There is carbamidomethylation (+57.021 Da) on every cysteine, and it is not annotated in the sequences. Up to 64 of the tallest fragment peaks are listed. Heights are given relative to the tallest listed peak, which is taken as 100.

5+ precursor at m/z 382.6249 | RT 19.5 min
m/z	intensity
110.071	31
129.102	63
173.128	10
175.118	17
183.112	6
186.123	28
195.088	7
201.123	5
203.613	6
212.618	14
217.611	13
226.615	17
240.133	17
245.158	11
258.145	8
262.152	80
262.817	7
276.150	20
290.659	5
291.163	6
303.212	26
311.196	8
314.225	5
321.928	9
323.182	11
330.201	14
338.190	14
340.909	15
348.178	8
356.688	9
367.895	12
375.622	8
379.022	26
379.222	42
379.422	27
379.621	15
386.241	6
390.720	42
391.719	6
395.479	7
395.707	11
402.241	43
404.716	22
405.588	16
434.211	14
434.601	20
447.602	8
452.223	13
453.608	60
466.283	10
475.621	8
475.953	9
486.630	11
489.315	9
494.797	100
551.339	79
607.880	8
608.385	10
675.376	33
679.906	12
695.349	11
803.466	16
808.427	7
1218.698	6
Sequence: HGKEVGSIIGKKGESVKR
Assignment confidence: very high, 99%
PTMs: none
Chemical formula: C82H145N27O25
Theoretical neutral mass: 1908.0905 Da
Source protein: Poly(rC)-binding protein 1 (PCBP1, Q15365)
Neutral mass: 1908.088 Da
Stretches of unproven order: H1-G2, G13-E14, S15-V16
Annotated peaks: 494.80 (y9++), 551.34 (y10++), 453.61 (y13+++), 402.24 (y7++), 379.22 (prec-NH3^5), 675.38 (y6), 110.07 (imm. H), 186.12 (GK internal), 379.42 (prec-NH3^5 iso1), 379.02 (prec-H2O^5), 303.21 (y2), 404.72 (b8++), 434.60 (y12+++), 276.15 (b5++), 175.12 (y1), 226.62 (b4++), 240.13 (KE-H2O internal), 803.47 (y7), 405.59 (y11+++), 379.62 (prec-NH3^5 iso2), 330.20 (y9+++), 338.19 (y6++), 434.21 (b4-H2O), 452.22 (b4), 217.61 (b4-H2O++), 679.91 (y13++), 367.90 (y10+++), 486.63 (y14+++), 695.35 (b7), 323.18 (b3), 245.16 (y4++), 395.71 (b8-H2O++), 173.13 (SI-CO internal), 466.28 (y8++), 608.39 (y11++ iso1), 489.32 (y4), 607.88 (y11++), 348.18 (b7++), 258.15 (KE internal), 311.20 (y8+++), 808.43 (b8), 195.09 (b2), 183.11 (SI-H2O internal), 201.12 (SI internal)

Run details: Sample origin: Homo sapiens. Fragmentation: HCD.